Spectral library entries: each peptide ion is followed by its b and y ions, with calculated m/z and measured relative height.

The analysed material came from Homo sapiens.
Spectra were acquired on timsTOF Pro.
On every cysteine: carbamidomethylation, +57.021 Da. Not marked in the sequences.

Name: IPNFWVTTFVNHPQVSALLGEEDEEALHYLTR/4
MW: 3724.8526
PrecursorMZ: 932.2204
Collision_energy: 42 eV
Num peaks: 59
211.144 29 b2
276.167 34 y2
325.187 31 b3
345.190 58 y5 2+
389.251 50 y3
401.732 15 y6 2+
437.251 15 y7 2+
472.255 44 b4
501.772 26 y8 2+
552.314 81 y4
566.293 57 y9 2+
623.807 15 y10 2+
658.335 40 b5
688.328 18 y11 2+
689.373 100 y5
728.872 21 b12 2+
752.849 11 y12 2+
757.403 55 b6
781.360 31 y13 2+
802.457 60 y6
837.902 22 y14 2+
841.428 17 b14 2+
858.451 10 b7
873.494 19 y7
890.962 20 b15 2+
894.444 15 y15 2+
929.963 17 y16 2+
934.478 8 b16 2+
959.499 23 b8
969.997 16 b17 2+
973.479 24 y17 2+
1002.537 18 y8
1023.013 18 y18 2+
1026.539 15 b18 2+
1083.081 29 b19 2+
1087.042 6 y19 2+
1106.567 3 b9
1111.591 14 b20 2+
1131.579 17 y9
1135.569 57 y20 2+
1176.113 6 b21 2+
1204.098 25 y21 2+
1205.635 6 b10
1240.634 18 b22 2+
1246.606 17 y10
1261.120 8 y22 2+
1298.148 7 b23 2+
1310.654 18 y23 2+
1362.669 6 b24 2+
1375.649 12 y11
1384.188 22 y24 2+
1427.190 8 b25 2+
1434.712 4 y25 2+
1456.737 3 b12
1485.236 18 y26 2+
1519.251 18 b27 2+
1534.770 13 y27 2+
1561.713 3 y13
1674.797 12 y14

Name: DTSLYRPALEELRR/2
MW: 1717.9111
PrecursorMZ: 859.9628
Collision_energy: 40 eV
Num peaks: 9
331.220 61 y2
444.304 100 y3
573.347 50 y4
580.261 46 b5
736.362 36 b6
815.473 50 y6
983.563 46 y8
1146.579 36 b10
1544.807 30 b13

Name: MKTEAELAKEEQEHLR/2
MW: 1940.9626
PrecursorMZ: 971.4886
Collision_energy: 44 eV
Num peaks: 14
361.190 57 b3
425.262 88 y3
490.233 48 b4
554.305 30 y4
561.270 72 b5
682.363 29 y5
690.313 80 b6
803.397 50 b7
811.406 100 y6
874.434 24 b8
940.448 64 y7
1002.529 13 b9
1068.543 69 y8
1139.580 56 y9

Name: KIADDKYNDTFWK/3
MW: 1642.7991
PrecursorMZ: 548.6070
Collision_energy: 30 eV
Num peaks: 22
242.186 60 b2
313.223 29 b3
333.192 100 y2
428.250 17 b4
480.261 49 y3
487.224 70 y7 2+
532.256 55 b9 2+
543.277 94 b5
551.272 16 y8 2+
581.308 44 y4
582.780 8 b10 2+
608.785 46 y9 2+
656.314 25 b11 2+
666.299 32 y10 2+
671.372 48 b6
696.335 24 y5
701.817 30 y11 2+
758.359 36 y12 2+
810.378 32 y6
973.441 37 y7
1101.536 28 y8
1164.553 26 b10

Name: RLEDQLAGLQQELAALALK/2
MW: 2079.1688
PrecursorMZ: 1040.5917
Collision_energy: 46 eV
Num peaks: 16
260.197 61 y2
331.234 70 y3
399.235 53 b3
444.318 64 y4
514.262 100 b4
515.355 11 y5
586.392 66 y6
642.321 77 b5
699.476 42 y7
755.405 23 b6
826.442 52 b7
828.519 13 y8
883.463 23 b8
996.547 69 b9
1124.606 26 b10
1566.921 48 y15

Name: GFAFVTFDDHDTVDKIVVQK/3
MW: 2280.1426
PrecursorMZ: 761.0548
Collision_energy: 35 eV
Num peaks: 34
205.097 39 b2
275.171 35 y2
276.134 100 b3
357.747 26 y6 2+
374.240 56 y3
415.261 25 y7 2+
423.203 61 b4
473.308 23 y4
515.319 6 y9 2+
522.271 40 b5
572.832 5 y10 2+
586.392 52 y5
623.319 31 b6
626.767 19 b11 2+
641.362 45 y11 2+
698.875 33 y12 2+
714.487 54 y6
756.389 50 y13 2+
770.387 6 b7
829.514 22 y7
829.923 36 y14 2+
880.447 95 y15 2+
885.414 5 b8
928.583 25 y8
929.981 67 y16 2+
954.462 5 b17 2+
1000.441 5 b9
1003.515 69 y17 2+
1003.997 49 b18 2+
1029.630 18 y9
1039.034 39 y18 2+
1137.500 10 b10
1144.657 10 y10
1281.716 11 y11